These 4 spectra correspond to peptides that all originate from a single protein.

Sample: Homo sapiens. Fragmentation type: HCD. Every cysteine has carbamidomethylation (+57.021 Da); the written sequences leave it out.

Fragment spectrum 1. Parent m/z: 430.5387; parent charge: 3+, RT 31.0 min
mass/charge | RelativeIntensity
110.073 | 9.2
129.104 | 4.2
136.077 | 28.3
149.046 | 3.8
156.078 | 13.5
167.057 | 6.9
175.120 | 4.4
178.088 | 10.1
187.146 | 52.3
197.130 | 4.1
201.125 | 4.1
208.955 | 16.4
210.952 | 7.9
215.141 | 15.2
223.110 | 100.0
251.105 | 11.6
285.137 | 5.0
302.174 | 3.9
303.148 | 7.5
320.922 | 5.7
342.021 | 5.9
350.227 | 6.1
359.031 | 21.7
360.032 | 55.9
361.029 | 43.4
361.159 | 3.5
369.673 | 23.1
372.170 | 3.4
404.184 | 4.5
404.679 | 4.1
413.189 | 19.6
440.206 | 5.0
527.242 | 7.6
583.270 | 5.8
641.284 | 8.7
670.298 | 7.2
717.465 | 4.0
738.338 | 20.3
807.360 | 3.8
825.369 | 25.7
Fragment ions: 156.08 -> y_1 +H, 303.15 -> y_2 +F, 440.21 -> y_3 +H, 527.24 -> y_4 +S, 641.28 -> y_5 +N, 738.34 -> y_6 +P, 369.67 -> y_6^2, 825.37 -> y_7 +S, 413.19 -> y_7^2, 251.11 -> b_2 +SY, 285.14 -> y_2-H2O, 361.16 -> y_6-NH3^2, 807.36 -> y_7-H2O, 404.18 -> y_7-H2O^2, 404.68 -> y_7-NH3^2, 223.11 -> a_2, 187.15 -> internal-TI-CO, 197.13 -> internal-TI-H2O, 201.13 -> internal-IS, 215.14 -> internal-TI, 302.17 -> internal-TIS, 372.17 -> internal-SHF, 583.27 -> internal-PNSHF, 110.07 -> H immonium, 136.08 -> Y immonium
Sequence: SYTISPNSHFH (confidence 0.99)

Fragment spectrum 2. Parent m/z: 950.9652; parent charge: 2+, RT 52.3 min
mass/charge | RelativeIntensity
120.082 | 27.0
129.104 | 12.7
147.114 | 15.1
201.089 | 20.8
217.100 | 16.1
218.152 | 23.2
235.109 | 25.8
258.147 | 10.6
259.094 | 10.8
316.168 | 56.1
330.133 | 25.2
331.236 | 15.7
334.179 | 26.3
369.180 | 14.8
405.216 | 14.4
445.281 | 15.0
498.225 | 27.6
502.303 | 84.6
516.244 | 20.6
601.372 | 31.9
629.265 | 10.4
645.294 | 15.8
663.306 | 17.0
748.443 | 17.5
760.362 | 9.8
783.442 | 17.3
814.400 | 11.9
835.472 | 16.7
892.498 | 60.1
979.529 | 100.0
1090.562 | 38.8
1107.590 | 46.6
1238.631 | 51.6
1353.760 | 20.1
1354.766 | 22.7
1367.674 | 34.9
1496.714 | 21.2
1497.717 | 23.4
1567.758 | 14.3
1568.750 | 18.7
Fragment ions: 147.11 -> y_1 +K, 218.15 -> y_2 +A, 331.24 -> y_3 +L, 445.28 -> y_4 +N, 502.30 -> y_5 +G, 601.37 -> y_6 +V, 748.44 -> y_7 +F, 835.47 -> y_8 +S, 892.50 -> y_9 +G, 979.53 -> y_10 +S, 1107.59 -> y_11 +Q, 1238.63 -> y_12 +M, 1367.67 -> y_13 +E, 1496.71 -> y_14 +E, 1567.76 -> y_15 +A, 235.11 -> b_2 +FS, 334.18 -> b_3 +V, 405.22 -> b_4 +A, 663.31 -> b_6 +EE, 129.10 -> y_1-H2O, 1090.56 -> y_11-NH3, 217.10 -> b_2-H2O, 316.17 -> b_3-H2O, 645.29 -> b_6-H2O, 201.09 -> internal-AE, 258.15 -> internal-SVA, 259.09 -> internal-EE, 330.13 -> internal-AEE, 120.08 -> F immonium, 1497.72 -> y_14+i, 1568.75 -> y_15+i
Sequence: FSVAEEMQSGSFVGNLAK (confidence 0.99)

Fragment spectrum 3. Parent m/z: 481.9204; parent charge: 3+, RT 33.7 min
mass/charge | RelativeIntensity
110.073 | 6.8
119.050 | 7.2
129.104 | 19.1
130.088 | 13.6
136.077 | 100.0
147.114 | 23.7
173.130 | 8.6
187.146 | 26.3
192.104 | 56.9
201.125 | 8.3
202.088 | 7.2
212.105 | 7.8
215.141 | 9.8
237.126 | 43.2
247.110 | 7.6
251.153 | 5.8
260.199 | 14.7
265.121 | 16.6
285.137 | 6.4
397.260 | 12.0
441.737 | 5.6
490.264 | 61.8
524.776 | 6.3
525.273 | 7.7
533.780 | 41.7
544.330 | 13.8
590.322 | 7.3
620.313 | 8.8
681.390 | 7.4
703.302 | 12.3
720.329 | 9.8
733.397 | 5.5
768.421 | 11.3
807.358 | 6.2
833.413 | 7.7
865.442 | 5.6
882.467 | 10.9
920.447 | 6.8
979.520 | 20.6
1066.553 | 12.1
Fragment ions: 147.11 -> y_1 +K, 260.20 -> y_2 +I, 397.26 -> y_3 +H, 544.33 -> y_4 +F, 681.39 -> y_5 +H, 768.42 -> y_6 +S, 882.47 -> y_7 +N, 441.74 -> y_7^2, 979.52 -> y_8 +P, 490.26 -> y_8^2, 1066.55 -> y_9 +S, 533.78 -> y_9^2, 590.32 -> y_10^2 +I, 265.12 -> b_2 +YT, 129.10 -> y_1-H2O, 130.09 -> y_1-NH3, 865.44 -> y_7-NH3, 524.78 -> y_9-H2O^2, 247.11 -> b_2-H2O, 237.13 -> a_2, 173.13 -> internal-IS-CO, 187.15 -> internal-TI-CO, 201.13 -> internal-IS, 212.11 -> internal-PN, 215.14 -> internal-TI, 251.15 -> internal-HI, 285.14 -> internal-HF, 720.33 -> internal-PNSHFH, 110.07 -> H immonium, 136.08 -> Y immonium, 525.27 -> y_9-H2O^2+i
Sequence: YTISPNSHFHIK (confidence 0.99)

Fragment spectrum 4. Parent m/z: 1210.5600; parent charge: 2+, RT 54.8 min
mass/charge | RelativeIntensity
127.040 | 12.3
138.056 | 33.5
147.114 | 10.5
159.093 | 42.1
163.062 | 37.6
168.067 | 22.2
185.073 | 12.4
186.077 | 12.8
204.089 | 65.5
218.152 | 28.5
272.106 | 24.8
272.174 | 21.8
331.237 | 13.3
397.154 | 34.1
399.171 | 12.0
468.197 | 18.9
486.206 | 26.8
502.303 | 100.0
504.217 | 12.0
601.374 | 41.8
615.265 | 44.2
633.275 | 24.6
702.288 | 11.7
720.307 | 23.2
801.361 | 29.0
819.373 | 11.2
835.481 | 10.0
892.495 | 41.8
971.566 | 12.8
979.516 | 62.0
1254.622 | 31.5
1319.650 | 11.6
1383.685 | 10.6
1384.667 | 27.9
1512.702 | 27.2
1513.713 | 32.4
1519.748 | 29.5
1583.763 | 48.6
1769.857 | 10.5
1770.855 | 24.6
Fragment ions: 147.11 -> y_1 +K, 218.15 -> y_2 +A, 331.24 -> y_3 +L, 502.30 -> y_5 +GN, 601.37 -> y_6 +V, 835.48 -> y_8 +SF, 892.50 -> y_9 +G, 979.52 -> y_10 +S, 1254.62 -> y_12 +M[Oxidation]Q, 1383.69 -> y_13 +E, 1512.70 -> y_14 +E, 1583.76 -> y_15 +A, 1769.86 -> y_17 +SV, 504.22 -> b_4, 1519.75 -> y_15-CH4SO, 399.17 -> b_3-H2O, 486.21 -> b_4-H2O, 633.28 -> b_5-H2O, 720.31 -> b_6-H2O, 819.37 -> b_7-H2O, 159.09 -> W immonium, 1513.71 -> y_14+i
Sequence: ETWSFSVAEEM[Oxidation]QSGSFVGNLAK (confidence 0.99)

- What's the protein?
  Protocadherin beta-11 (PCDHB11, Q9Y5F2).

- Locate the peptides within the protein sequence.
  ETWSFSVAEEMQSGSFVGNLAK (29-50), FSVAEEMQSGSFVGNLAK (33-50), SYTISPNSHFH (169-179), YTISPNSHFHIK (170-181).

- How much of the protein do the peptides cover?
  Of the 797 residues in the protein, the peptides cover 35, or 4%.